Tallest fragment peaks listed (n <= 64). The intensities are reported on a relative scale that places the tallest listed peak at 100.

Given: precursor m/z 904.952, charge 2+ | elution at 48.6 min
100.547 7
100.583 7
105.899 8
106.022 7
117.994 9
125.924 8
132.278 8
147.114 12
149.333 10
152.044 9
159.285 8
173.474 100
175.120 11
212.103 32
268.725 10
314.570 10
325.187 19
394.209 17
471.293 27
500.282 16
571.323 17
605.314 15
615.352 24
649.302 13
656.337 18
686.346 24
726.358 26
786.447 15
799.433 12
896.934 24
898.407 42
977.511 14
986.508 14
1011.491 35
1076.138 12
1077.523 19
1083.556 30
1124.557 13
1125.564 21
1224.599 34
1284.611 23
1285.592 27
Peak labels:
898.407  y8
1011.491  y9
212.103  b2
1083.556  b10
726.358  y6
1284.611  y11
325.187  b3
394.209  b4-H2O
175.120  y1
Putative peptide: PNLSIC(cam)ILGDAHDLDR
Est. probability: 99%
Modifications: carbamidomethylation on C6; Monoisotopic mass: 1807.8887 Da; Order not fixed by the main ion series: P1-N2, S4-I5, C6-I7, G9-D10, A11-D15

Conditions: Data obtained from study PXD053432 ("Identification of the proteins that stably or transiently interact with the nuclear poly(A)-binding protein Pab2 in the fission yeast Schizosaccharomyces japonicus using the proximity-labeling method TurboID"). Derived from Schizosaccharomyces japonicus. Sample conditions: material: vegetative cells; genotype: Pab2-TurboID fusion; treatment: bait: Pab2-TurboID proximity labeling; extract: streptavidin enrichment of biotinylated proteins. Protease used: trypsin. For these measurements the instrument was Orbitrap Fusion and fragmentation was done by HCD.